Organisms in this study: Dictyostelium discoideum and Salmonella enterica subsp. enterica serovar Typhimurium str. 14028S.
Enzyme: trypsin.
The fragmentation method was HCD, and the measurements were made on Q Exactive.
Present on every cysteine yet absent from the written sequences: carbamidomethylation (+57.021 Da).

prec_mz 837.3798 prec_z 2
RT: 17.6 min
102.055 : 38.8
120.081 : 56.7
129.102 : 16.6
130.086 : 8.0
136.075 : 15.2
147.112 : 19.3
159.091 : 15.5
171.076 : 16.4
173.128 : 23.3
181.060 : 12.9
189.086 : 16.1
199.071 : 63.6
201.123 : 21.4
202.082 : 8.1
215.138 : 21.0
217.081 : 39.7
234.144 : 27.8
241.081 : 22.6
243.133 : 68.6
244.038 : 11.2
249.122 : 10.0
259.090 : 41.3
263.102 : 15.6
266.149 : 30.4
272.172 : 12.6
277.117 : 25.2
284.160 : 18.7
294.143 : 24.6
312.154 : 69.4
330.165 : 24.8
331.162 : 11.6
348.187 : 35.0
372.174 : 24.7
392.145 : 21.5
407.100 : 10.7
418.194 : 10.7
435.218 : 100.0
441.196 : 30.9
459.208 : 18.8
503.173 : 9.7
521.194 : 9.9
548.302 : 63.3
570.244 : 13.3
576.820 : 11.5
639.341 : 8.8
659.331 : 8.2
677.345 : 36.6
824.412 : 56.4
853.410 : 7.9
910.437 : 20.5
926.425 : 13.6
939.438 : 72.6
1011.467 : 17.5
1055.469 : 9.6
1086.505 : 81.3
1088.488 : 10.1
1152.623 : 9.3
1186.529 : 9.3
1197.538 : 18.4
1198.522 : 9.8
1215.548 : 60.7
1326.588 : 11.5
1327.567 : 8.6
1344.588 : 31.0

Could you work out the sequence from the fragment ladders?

With m/z 837.3798 and charge 2+, the precursor has a neutral mass of 1672.745 Da.

y series, read from the C-terminus, starting from water plus a proton (19.018):
y1 147.112: +128.094 = K
y2 234.144: +87.032 = S
y3 348.187: +114.043 = N
y4 435.218: +87.031 = S
y5 548.302: +113.084 = L/I
y6 677.345: +129.043 = E
y7 824.412: +147.067 = F
y8 939.438: +115.026 = D
y9 1086.505: +147.067 = F
y10 1215.548: +129.043 = E
y11 1344.588: +129.040 = E
End of the y ladder to MH+: 329.16 = a gap of unknown composition

b ions: N-terminus first, starting mass one proton (1.007):
b2 217.081: +216.074 = a gap that could be D + T, or E + S
b3 330.165: +113.084 = L/I
b4 459.208: +129.043 = E

Sequence with mass gaps: [216.074 Da]LEEFDFELSNSK. Each L may be isoleucine.

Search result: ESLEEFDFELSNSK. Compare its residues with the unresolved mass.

- ES: calculated 216.075, observed 216.074
Calculated mass 1672.747 Da; observed 1672.745 Da.

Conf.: 0.99
Fragment assignments:
435.218 → y4
1086.505 → y9
939.438 → y8
312.154 → b3-H2O
243.133 → int LE
199.071 → b2-H2O
548.302 → y5
1215.548 → y10
120.081 → imm. F
824.412 → y7
259.090 → int EE
217.081 → b2
102.055 → a1
677.345 → y6
348.187 → y3
1344.588 → y11
441.196 → b4-H2O
234.144 → y2
277.117 → int EF
330.165 → b3
372.174 → int LEE
173.128 → int SL-CO
241.081 → int EE-H2O
392.145 → int EFD
201.123 → int SL
215.138 → int LE-CO
147.112 → y1
459.208 → b4
1197.538 → y10-H2O
129.102 → y1-H2O
189.086 → a2
263.102 → int FD
570.244 → b5-H2O
331.162 → y3-NH3
418.194 → y4-NH3
249.122 → int EF-CO
1198.522 → y10-NH3
1327.567 → y11-NH3
659.331 → y6-H2O
202.082 → int SN
130.086 → y1-NH3